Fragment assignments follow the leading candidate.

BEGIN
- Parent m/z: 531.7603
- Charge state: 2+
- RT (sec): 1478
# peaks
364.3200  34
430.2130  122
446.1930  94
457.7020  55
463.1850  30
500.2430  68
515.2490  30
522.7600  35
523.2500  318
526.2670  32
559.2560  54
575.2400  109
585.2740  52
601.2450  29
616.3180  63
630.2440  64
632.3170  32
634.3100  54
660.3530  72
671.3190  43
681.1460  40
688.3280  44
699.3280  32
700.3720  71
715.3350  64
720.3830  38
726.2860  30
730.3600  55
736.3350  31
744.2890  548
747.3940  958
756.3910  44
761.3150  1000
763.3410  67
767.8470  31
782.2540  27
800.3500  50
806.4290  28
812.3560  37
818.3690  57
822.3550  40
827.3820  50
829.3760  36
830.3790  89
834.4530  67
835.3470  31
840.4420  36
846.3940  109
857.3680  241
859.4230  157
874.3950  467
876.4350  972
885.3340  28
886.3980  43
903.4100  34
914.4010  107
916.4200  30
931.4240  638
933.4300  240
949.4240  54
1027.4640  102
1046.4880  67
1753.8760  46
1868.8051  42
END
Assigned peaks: 660.3530 (y6), 747.3940 (y7), 876.4350 (y8), 559.2560 (b4), 761.3150 (b6), 874.3950 (b7), 931.4240 (b8), 730.3600 (y7-NH3), 859.4230 (y8-NH3), 430.2130 (y8-NH3^2), 744.2890 (b6-NH3), 857.3680 (b7-NH3), 914.4010 (b8-NH3), 457.7020 (b8-NH3^2), 846.3940 (a7), 522.7600 (precursor-H2O^2), 523.2500 (precursor-NH3^2), 446.1930 (int. SRSD)
Hits:
  WESRSDIGL, confident
PTMs: none; Elemental formula: C46H71N13O16; Precursor mass error: -7.6 ppm; Protein: ER degradation-enhancing alpha-mannosidase-like protein 2 (EDEM2, Q9BV94); Organism: Homo sapiens; Measured neutral mass: 1061.506 Da; Order not shown by the fragments: S5-D6

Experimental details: Material from Homo sapiens was analysed. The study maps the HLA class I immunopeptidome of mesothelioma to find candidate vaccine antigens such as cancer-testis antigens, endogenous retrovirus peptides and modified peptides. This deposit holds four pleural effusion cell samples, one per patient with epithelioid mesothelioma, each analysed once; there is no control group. Sample conditions: material: pleural effusion cells; clinical group: epithelioid malignant pleural mesothelioma; extract: HLA class I peptides (W6/32 immunoprecipitation). Prep note: protease digestion skipped. The spectra were recorded on Bruker Daltonics timsTOF series.